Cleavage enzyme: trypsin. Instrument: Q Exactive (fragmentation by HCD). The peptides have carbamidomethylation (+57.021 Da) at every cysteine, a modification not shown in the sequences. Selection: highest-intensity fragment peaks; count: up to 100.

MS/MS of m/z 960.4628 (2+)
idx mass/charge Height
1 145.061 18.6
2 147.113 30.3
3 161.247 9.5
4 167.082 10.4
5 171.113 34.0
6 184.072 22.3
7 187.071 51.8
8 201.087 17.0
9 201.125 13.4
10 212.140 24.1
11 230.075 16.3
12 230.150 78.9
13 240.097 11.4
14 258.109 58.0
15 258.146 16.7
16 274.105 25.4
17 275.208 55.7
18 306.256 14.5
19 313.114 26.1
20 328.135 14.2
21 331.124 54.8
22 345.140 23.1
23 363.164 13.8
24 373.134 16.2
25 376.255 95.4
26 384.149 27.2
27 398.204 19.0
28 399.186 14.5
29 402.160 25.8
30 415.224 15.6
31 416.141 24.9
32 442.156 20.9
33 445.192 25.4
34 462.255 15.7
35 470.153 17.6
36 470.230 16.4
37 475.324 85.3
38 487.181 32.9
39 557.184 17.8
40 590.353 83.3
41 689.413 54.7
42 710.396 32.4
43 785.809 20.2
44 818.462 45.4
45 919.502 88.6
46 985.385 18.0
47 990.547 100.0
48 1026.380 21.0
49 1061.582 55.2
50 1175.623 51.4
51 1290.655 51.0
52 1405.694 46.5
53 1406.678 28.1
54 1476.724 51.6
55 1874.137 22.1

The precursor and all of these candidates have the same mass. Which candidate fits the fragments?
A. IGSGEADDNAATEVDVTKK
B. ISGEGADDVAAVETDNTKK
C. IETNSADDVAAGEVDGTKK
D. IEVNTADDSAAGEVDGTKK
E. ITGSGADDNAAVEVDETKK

The answer is A.

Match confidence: 0.99
Peak identities: 990.55: y9+, 376.26: y3+, 919.50: y8+, 475.32: y4+, 590.35: y5+, 230.15: a3+, 258.11: internal GEA, 275.21: y2+, 1061.58: y10+, 331.12: internal GSGE, 689.41: y6+, 187.07: internal GE, 1476.72: y14+, 1175.62: y11+, 1290.66: y12+, 1405.69: y13+, 818.46: y7+, 171.11: b2+, 147.11: y1+, 445.19: internal TEVD, 274.11: internal SGE, 416.14: internal ADDN, 345.14: internal SGEA, 145.06: internal GS, 201.09: internal EA, 258.15: b3+, 230.08: internal DN, 373.13: internal GEAD, 201.13: internal VT, 240.10: internal GEA-H2O